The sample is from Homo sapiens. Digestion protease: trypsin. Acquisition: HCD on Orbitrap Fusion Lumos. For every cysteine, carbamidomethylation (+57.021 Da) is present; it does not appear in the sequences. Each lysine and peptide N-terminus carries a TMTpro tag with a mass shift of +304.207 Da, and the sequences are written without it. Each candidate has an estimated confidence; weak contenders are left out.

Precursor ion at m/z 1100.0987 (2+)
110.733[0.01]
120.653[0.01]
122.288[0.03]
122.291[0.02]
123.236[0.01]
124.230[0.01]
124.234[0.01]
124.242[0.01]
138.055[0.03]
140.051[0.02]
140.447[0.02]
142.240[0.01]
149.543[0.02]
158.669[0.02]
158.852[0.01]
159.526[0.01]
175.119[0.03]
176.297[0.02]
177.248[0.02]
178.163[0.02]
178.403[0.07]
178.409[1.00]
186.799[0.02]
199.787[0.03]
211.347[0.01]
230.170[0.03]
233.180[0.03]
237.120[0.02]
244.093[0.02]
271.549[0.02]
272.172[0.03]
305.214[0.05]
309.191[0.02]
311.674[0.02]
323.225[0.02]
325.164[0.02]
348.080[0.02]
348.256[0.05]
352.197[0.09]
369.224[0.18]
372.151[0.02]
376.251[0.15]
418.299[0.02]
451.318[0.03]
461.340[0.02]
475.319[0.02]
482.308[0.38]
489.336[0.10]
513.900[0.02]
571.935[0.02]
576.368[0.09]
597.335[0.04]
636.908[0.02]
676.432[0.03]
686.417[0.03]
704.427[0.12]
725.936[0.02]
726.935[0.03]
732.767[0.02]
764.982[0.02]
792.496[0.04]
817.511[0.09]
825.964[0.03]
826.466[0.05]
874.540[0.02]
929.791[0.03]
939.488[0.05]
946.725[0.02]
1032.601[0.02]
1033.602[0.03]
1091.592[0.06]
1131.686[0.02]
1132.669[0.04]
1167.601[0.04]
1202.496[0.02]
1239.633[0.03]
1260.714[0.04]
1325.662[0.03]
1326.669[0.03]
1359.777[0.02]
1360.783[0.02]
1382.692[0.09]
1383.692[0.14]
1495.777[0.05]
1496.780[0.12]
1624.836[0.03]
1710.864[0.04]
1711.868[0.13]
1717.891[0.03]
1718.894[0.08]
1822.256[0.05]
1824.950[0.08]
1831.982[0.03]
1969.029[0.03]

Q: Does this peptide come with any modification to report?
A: Negative.

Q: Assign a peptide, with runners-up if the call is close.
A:
1. ALSQLGSAVEVNEDIPPR: 99%

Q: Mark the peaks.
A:
- y4, 482.308
- y3, 369.224
- b1, 376.251
- y13 isotope, 1383.692
- b4, 704.427
- b2, 489.336
- b5, 817.511
- y13, 1382.692
- y3-NH3, 352.197
- b3, 576.368
- parent-NH3(2+), 1091.592
- intact tag, 305.214
- y14, 1495.777
- a1, 348.256
- y8, 939.488
- y5, 597.335
- y10, 1167.601
- y16, 1710.864
- b10, 1260.714
- b4-H2O, 686.417
- y12 isotope, 1326.669
- y1, 175.119
- b14, 1717.891
- y12, 1325.662
- y2, 272.172
- a4, 676.432
- b8, 1032.601
- b11, 1359.777
- b11 isotope, 1360.783
- a2, 461.340